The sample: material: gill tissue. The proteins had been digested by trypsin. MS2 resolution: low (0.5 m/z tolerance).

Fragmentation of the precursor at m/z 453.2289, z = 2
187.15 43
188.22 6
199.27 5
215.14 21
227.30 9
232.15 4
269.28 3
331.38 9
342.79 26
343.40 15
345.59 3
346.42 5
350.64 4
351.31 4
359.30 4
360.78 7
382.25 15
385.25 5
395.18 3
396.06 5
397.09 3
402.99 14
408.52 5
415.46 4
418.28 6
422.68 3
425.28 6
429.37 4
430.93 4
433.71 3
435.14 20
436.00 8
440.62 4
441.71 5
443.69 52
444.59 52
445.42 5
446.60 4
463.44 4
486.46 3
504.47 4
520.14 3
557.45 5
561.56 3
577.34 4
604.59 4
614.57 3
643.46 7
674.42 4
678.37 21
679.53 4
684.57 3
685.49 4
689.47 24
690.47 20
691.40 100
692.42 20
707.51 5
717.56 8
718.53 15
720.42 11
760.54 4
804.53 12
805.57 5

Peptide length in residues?
A total of 8 residues.

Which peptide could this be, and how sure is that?
- TINDMVGR, 95%

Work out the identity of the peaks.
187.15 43 a2
188.22 6 ?
199.27 5 ?
215.14 21 b2 or y2-NH3
227.30 9 ?
232.15 4 y2
269.28 3 ?
331.38 9 y3
342.79 26 ?
343.40 15 ?
345.59 3 ?
346.42 5 ?
350.64 4 ?
351.31 4 ?
359.30 4 ?
360.78 7 ?
382.25 15 ?
385.25 5 ?
395.18 3 ?
396.06 5 ?
397.09 3 ?
402.99 14 y7++
408.52 5 ?
415.46 4 ?
418.28 6 ?
422.68 3 ?
425.28 6 ?
429.37 4 ?
430.93 4 ?
433.71 3 ?
435.14 20 ?
436.00 8 ?
440.62 4 ?
441.71 5 ?
443.69 52 ?
444.59 52 ?
445.42 5 ?
446.60 4 ?
463.44 4 ?
486.46 3 ?
504.47 4 ?
520.14 3 ?
557.45 5 ?
561.56 3 ?
577.34 4 y5
604.59 4 ?
614.57 3 ?
643.46 7 ?
674.42 4 ?
678.37 21 ?
679.53 4 ?
684.57 3 ?
685.49 4 ?
689.47 24 ?
690.47 20 ?
691.40 100 y6
692.42 20 y6 13C
707.51 5 ?
717.56 8 ?
718.53 15 ?
720.42 11 ?
760.54 4 ?
804.53 12 y7
805.57 5 y7 13C